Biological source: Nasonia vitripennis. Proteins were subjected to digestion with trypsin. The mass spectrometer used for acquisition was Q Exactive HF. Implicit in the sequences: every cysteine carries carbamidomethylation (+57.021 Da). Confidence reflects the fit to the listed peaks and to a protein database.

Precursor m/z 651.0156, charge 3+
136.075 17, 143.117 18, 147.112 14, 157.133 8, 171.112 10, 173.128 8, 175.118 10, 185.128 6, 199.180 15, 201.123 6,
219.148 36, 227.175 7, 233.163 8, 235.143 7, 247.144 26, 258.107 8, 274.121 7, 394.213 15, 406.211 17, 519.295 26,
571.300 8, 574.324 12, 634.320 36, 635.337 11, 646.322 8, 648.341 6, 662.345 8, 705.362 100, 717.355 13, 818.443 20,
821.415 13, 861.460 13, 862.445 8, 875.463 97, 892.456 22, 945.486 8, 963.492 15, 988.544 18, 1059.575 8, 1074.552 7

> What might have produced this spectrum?
FVFLGAGEAAIGIADLCVK (very high)

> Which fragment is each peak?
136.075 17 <?>, 143.117 18 <int LG-CO>, 147.112 14 <y1>, 157.133 8 <int AI-CO>, 171.112 10 <int LG>, 173.128 8 <?>, 175.118 10 <?>, 185.128 6 <int AI>, 199.180 15 <?>, 201.123 6 <?>,
219.148 36 <a2>, 227.175 7 <?>, 233.163 8 <?>, 235.143 7 <?>, 247.144 26 <b2>, 258.107 8 <int AGE>, 274.121 7 <int LC>, 394.213 15 <b3>, 406.211 17 <y3>, 519.295 26 <y4>,
571.300 8 <?>, 574.324 12 <?>, 634.320 36 <y5>, 635.337 11 <?>, 646.322 8 <?>, 648.341 6 <?>, 662.345 8 <?>, 705.362 100 <y6>, 717.355 13 <?>, 818.443 20 <y7>,
821.415 13 <b8>, 861.460 13 <?>, 862.445 8 <?>, 875.463 97 <y8>, 892.456 22 <b9>, 945.486 8 <b10-H2O>, 963.492 15 <b10>, 988.544 18 <y9>, 1059.575 8 <y10>, 1074.552 7 <?>

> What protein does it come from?
Malic enzyme (A0A7M7TDU5), residues 335 to 353 (not unique: other genes encoding it, 1).

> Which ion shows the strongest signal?
Peak at m/z 705.362, assigned y6: the last 6 residues (ADLCVK), charge 1+.